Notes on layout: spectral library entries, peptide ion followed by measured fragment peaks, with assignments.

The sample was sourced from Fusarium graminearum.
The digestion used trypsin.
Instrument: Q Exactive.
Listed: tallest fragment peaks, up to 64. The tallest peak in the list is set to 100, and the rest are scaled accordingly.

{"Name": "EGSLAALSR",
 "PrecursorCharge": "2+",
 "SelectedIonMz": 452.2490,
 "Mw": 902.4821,
 "data": [[70.066, 20], [72.082, 16], [74.061, 2], [84.045, 9, "imm(E-H2O)"], [84.082, 7], [86.097, 100, "imm(L/I)"], [92.289, 3], [101.072, 2], [102.056, 9, "a1"], [110.072, 6], [113.071, 2], [115.087, 2], [116.072, 2], [117.103, 2], [120.081, 5], [128.108, 2], [129.103, 12], [130.087, 4], [136.076, 5], [141.067, 3], [141.103, 3], [146.064, 6], [147.113, 7], [155.118, 4], [157.134, 4, "int. LA-CO"], [158.093, 3, "y1-NH3"], [159.076, 4, "a2"], [169.061, 10, "b2-H2O"], [171.114, 2], [173.129, 15, "int. SL-CO"], [175.120, 18, "y1"], [185.129, 3, "int. LA"], [187.072, 6, "b2"], [201.088, 3], [201.123, 6, "int. SL"], [228.098, 3], [238.083, 4], [240.135, 3], [245.126, 10, "y2-NH3"], [254.149, 2, "int. SLA-H2O"], [256.093, 12, "b3-H2O"], [256.166, 2, "int. LAA"], [260.197, 2], [262.152, 17, "y2"], [272.162, 3, "int. SLA"], [274.103, 8, "b3"], [323.140, 2], [323.173, 16], [341.183, 20], [343.200, 3, "int. SLAA"], [345.215, 2], [351.166, 4], [358.210, 3, "y3-NH3"], [359.191, 2], [369.176, 12, "b4-H2O"], [375.237, 18, "y3"], [429.248, 2, "y4-NH3"], [440.214, 7, "b5-H2O"], [446.274, 64, "y4"], [517.311, 87, "y5"], [630.396, 12, "y6"], [688.322, 2], [717.424, 8, "y7"], [774.443, 3, "y8"]]}
Reliability: 99%

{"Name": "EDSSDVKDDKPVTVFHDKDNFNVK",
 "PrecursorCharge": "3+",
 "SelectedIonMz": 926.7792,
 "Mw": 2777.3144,
 "data": [[217.082, 11, "a2"], [227.066, 11, "b2-H2O"], [245.075, 17, "b2"], [246.182, 21, "y2"], [290.098, 14, "int. DSS"], [298.178, 11, "int. PVT"], [314.099, 27, "b3-H2O"], [360.226, 14, "y3"], [399.153, 11], [487.254, 18, "int. KDDK"], [498.149, 31], [516.162, 25, "b5-H2O"], [534.170, 30, "b5"], [558.776, 35, "y9 2+"], [605.244, 11], [621.340, 34, "y5"], [632.310, 25, "y10 2+"], [681.848, 12, "y11 2+"], [732.367, 14, "y12 2+"], [736.368, 18, "y6"], [749.392, 18], [758.364, 12, "b14 2+"], [787.399, 12], [796.390, 42], [830.432, 39, "y14 2+"], [839.735, 12], [840.060, 17], [845.420, 32, "y22 3+"], [858.352, 13, "b8-H2O"], [864.469, 40, "y7"], [876.370, 13, "b8"], [878.419, 27], [884.100, 11], [894.479, 31, "y15 2+"], [900.428, 16, "b16 2+"], [915.106, 17], [920.786, 35, "precursor-H2O 3+"], [921.113, 100, "precursor-NH3 3+"], [951.984, 18, "y16 2+"], [957.953, 14, "b17 2+"], [973.375, 13, "b9-H2O"], [979.487, 49, "y8"], [991.384, 27, "b9"], [1000.999, 15, "y17-NH3 2+"], [1009.509, 21, "y17 2+"], [1010.010, 29, "y17 2+ isotope"], [1022.495, 11], [1065.541, 13], [1073.550, 38, "y18 2+"], [1094.553, 18], [1101.483, 15, "b10-H2O"], [1116.552, 56, "y9"], [1117.541, 37], [1119.483, 23, "b10"], [1123.084, 13, "y19 2+"], [1123.591, 21, "y19 2+ isotope"], [1181.101, 15], [1263.611, 46, "y10"], [1267.585, 18], [1268.102, 14], [1362.691, 11, "y11"], [1463.740, 14, "y12"], [1464.740, 14, "y12 isotope"], [1659.849, 14, "y14"]]}
Reliability: 99%

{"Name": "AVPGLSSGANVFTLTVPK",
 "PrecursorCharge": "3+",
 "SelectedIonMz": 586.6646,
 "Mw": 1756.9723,
 "data": [[129.103, 68, "y1-H2O"], [130.066, 19], [130.086, 12, "y1-NH3"], [136.076, 24], [143.118, 35, "a2"], [147.113, 27, "y1"], [155.082, 20], [157.097, 8], [159.092, 40], [169.134, 12], [171.077, 9], [171.113, 22, "b2"], [173.094, 7], [173.130, 7], [175.119, 25], [183.150, 12], [185.166, 13], [187.087, 8], [187.144, 7], [194.084, 7], [197.131, 8], [201.124, 24], [210.025, 16], [210.973, 7], [211.146, 8], [213.160, 17], [215.140, 11], [218.151, 17], [226.155, 15, "y2-H2O"], [229.120, 12], [233.129, 19], [244.166, 100, "y2"], [249.917, 8], [261.124, 9], [268.166, 14, "b3"], [298.176, 21, "int. TVP"], [331.237, 10], [343.237, 13, "y3"], [348.120, 10], [355.199, 14, "int. PGLS"], [414.267, 11], [425.223, 13], [442.230, 13, "int. PGLSS"], [444.286, 13, "y4"], [445.245, 15], [488.258, 10], [499.250, 14, "int. PGLSSG"], [526.305, 10], [544.318, 11], [557.368, 14, "y5"], [570.291, 20], [576.817, 23], [658.415, 45, "y6"], [667.308, 30], [678.354, 20], [684.330, 51], [732.340, 15], [749.387, 40], [783.407, 20], [805.482, 57, "y7"], [854.450, 25], [886.539, 11, "y8-H2O"], [1059.313, 13], [1133.352, 12]]}
Reliability: 99%

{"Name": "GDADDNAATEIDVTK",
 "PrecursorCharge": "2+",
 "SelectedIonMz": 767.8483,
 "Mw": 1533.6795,
 "data": [[127.051, 19], [129.103, 12, "y1-H2O"], [130.087, 8, "y1-NH3"], [141.066, 6], [145.061, 9, "a2"], [147.113, 22, "y1"], [159.077, 9, "int. DA-CO"], [173.056, 27, "b2"], [186.088, 7, "int. NA"], [187.072, 19, "int. DA"], [199.072, 8], [216.098, 6, "a3"], [226.083, 7, "b3-H2O"], [230.078, 6, "int. DN"], [230.151, 9, "y2-H2O"], [231.098, 8, "int. TE"], [244.093, 21, "b3"], [248.161, 46, "y2"], [269.124, 6], [288.082, 6], [301.114, 5, "int. DNA"], [302.099, 18, "int. DAD"], [313.116, 6], [327.131, 7], [341.111, 12, "b4-H2O"], [345.105, 7, "int. DDN"], [347.230, 27, "y3"], [355.126, 7], [358.167, 5], [359.120, 13, "b4"], [385.140, 5], [399.116, 6], [412.150, 5], [416.144, 13, "int. ADDN"], [429.234, 6, "int. IDVT"], [438.125, 9], [442.159, 8], [456.136, 23, "b5-H2O"], [459.210, 12, "int. TEID"], [462.256, 40, "y4"], [474.146, 13, "b5"], [487.180, 7], [530.242, 6], [553.152, 13], [571.165, 27, "b6-NH3"], [575.341, 34, "y5"], [601.288, 6], [624.188, 11], [642.204, 23, "b7-NH3"], [659.226, 9, "b7"], [704.384, 28, "y6"], [713.246, 6], [805.432, 78, "y7"], [858.451, 8, "y8-H2O"], [876.469, 100, "y8"], [929.490, 6, "y9-H2O"], [932.499, 5], [947.508, 50, "y9"], [950.453, 5], [1044.515, 6, "y10-NH3"], [1061.555, 22, "y10"], [1176.582, 18, "y11"], [1177.570, 9], [1291.601, 11, "y12"]]}
Reliability: 99%

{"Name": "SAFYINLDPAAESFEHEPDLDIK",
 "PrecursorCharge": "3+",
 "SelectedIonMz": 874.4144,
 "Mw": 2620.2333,
 "data": [[200.140, 13], [228.135, 33], [240.135, 11, "int. PAA"], [242.151, 40], [249.161, 14], [260.197, 41, "y2"], [261.124, 23], [283.144, 54], [284.124, 25, "int. DPA"], [306.145, 81, "b3"], [311.139, 15], [313.188, 33], [343.162, 16, "int. NLD"], [365.181, 13], [369.179, 11, "int. PAAE"], [382.209, 28], [391.199, 11, "int. YIN"], [396.226, 12], [398.280, 11], [441.212, 21, "a4"], [453.247, 27], [469.209, 23, "b4"], [488.309, 15, "y4"], [520.289, 10], [667.838, 11], [676.369, 10], [689.333, 11], [700.391, 42, "y6"], [719.812, 12], [779.432, 10], [801.397, 10], [812.442, 13], [829.431, 13, "y7"], [830.450, 22], [839.407, 11], [840.409, 17, "y15-H2O 2+"], [849.407, 83, "y15 2+"], [903.456, 11], [906.924, 19, "y16 2+"], [951.475, 19], [966.492, 19, "y8"], [998.398, 21], [1016.531, 11], [1020.490, 12, "y18 2+"], [1020.990, 16, "y18 2+ isotope"], [1086.614, 11], [1095.534, 11, "y9"], [1161.657, 38], [1162.659, 100], [1233.699, 24], [1234.701, 28], [1242.605, 10, "y10"], [1319.724, 11], [1320.727, 41], [1321.736, 45], [1329.637, 21, "y11"], [1333.676, 27], [1334.670, 27], [1434.828, 14], [1438.611, 23], [1458.692, 15, "y12"], [1529.710, 12, "y13"], [1553.654, 10], [1697.818, 30, "y15"]]}
Reliability: 99%